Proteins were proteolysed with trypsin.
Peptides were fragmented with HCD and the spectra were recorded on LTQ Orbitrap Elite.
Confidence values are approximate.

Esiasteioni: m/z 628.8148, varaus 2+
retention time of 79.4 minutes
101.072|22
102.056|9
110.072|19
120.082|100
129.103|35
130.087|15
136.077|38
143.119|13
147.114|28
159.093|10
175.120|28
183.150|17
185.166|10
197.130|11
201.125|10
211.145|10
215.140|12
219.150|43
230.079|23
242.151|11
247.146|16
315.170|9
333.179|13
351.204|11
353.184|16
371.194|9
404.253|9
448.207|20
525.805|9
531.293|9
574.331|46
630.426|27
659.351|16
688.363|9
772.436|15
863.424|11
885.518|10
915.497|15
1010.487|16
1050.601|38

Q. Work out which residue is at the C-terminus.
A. K = lysine.

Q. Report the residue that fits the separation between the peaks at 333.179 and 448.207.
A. Here the gap is 115.028, a match for asparagine (N) with deamidation with its residue mass of 115.027.

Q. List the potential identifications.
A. VFFNTSIN(deam)GEK (0.99)

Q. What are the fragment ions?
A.
ion	m/z
Imm-E	102.056
Imm-F	120.082
y1-H2O	129.103
y1-NH3	130.087
y1	147.114
a2	219.150
b2	247.146
y3-H2O	315.170
y3	333.179
y4	448.207
y8	863.424
y9	1010.487